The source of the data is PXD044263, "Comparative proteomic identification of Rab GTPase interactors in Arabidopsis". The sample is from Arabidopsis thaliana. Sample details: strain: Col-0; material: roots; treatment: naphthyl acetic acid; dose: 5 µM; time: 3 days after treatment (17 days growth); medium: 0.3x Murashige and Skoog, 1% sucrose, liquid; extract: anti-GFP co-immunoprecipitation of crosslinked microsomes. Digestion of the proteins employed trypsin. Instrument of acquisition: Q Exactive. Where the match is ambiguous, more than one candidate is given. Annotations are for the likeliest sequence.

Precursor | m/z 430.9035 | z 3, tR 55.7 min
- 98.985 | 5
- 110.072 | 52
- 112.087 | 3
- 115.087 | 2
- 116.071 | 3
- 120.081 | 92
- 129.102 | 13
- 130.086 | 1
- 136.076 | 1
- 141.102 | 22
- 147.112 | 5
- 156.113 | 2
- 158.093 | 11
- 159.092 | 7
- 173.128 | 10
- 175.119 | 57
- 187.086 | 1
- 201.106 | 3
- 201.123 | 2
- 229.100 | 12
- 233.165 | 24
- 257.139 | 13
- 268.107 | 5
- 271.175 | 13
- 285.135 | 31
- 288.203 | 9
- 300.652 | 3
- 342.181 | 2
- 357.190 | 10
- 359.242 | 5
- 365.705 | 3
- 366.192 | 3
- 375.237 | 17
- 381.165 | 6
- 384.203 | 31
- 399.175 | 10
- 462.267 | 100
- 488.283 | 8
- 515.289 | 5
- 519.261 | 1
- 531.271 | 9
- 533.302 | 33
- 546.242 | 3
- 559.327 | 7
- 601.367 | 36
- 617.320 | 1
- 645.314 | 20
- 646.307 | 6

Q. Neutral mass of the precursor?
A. From (m/z − 1.00728) × 3 we get 1289.689 Da.

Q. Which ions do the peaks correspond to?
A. y1 175.12, y2 288.20, y3 375.24, y4 462.27, y5 533.30, b3 384.20, b4 531.27, b5 645.31, y1-NH3 158.09, y2-NH3 271.18, y5-H2O 515.29, b3-H2O 366.19, a5 617.32, internal-SI-CO 173.13, internal-SI 201.12, internal-FH-CO 257.14, internal-FH 285.14, internal-HFN 399.18, internal-FHFN 546.24, H immonium 110.07, R-NH3 immonium 112.09, F immonium 120.08

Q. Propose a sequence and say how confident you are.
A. VFHFNLASSIR, very high, 99%